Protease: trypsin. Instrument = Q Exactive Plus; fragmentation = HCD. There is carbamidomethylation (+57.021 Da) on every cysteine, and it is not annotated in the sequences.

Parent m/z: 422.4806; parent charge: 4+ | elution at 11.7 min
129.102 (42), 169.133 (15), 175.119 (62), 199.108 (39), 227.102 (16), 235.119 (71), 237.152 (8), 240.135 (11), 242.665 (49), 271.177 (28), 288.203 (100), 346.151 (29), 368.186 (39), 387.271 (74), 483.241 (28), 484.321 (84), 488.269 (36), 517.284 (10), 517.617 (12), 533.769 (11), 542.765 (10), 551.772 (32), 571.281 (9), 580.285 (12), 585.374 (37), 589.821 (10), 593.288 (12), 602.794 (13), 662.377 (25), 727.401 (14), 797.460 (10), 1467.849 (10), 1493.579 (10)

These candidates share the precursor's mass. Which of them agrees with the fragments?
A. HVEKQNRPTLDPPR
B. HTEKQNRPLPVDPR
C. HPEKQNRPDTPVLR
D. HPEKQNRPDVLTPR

The answer is HPEKQNRPDTPVLR, option C.

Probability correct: 99%
Annotated peaks: 175.12 y1 | 199.11 int(TP) | 227.10 int(PE) | 235.12 b2 | 242.67 y4++ | 271.18 y2-NH3 | 288.20 y2 | 346.15 b3-H2O | 368.19 b9+++ | 387.27 y3 | 484.32 y4 | 517.28 y13+++ | 517.62 y13+++ isotope | 542.77 b9-H2O++ | 551.77 b9++ | 585.37 y5 | 589.82 y10-NH3++ | 593.29 b10-H2O++ | 662.38 y11++